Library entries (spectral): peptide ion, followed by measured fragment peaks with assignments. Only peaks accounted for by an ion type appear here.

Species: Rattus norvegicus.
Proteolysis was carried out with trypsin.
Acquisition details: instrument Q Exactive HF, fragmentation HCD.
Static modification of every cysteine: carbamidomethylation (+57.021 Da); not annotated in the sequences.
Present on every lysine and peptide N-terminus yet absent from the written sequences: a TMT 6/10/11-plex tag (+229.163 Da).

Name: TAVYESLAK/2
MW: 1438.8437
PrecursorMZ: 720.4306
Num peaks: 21
230.171 86 whole tag
303.225 7 a1
331.219 19 b1
376.276 100 y1
402.255 24 b2
447.315 18 y2
473.329 6 a3
501.324 26 b3
560.400 7 y3
647.430 17 y4
664.383 13 b4
711.432 15 parent-H2O++
711.917 6 parent-NH3++
776.474 12 y5
793.431 19 b5
880.453 8 b6
939.537 24 y6
993.549 9 b7
1038.594 7 y7
1064.581 9 b8
1109.640 11 y8
Match probability: 0.99

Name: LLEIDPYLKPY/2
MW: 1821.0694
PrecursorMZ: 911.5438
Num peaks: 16
230.170 79 whole tag
279.134 7 y2
315.260 13 a1
343.254 39 b1
456.339 22 b2
585.381 37 b3
636.393 17 y3
698.468 16 b4
731.466 31 y4-H2O
749.482 7 y4
772.480 98 b9++
813.493 100 b5
1009.594 64 y6
1073.607 7 b7
1124.620 10 y7
1186.691 7 b8
Match probability: 0.99

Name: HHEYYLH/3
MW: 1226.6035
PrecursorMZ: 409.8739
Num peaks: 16
102.055 12 E immonium
110.072 100 H immonium
136.076 17 Y immonium
156.077 52 y1
230.171 27 whole tag
252.649 7 b2++
267.109 3 int(HE)
269.161 7 y2
293.114 3 int(EY)
317.170 17 b3++
339.236 9 a1
367.229 34 b1
398.699 10 b4++
480.232 3 b5++
504.289 6 b2
633.332 4 b3
Match probability: 0.90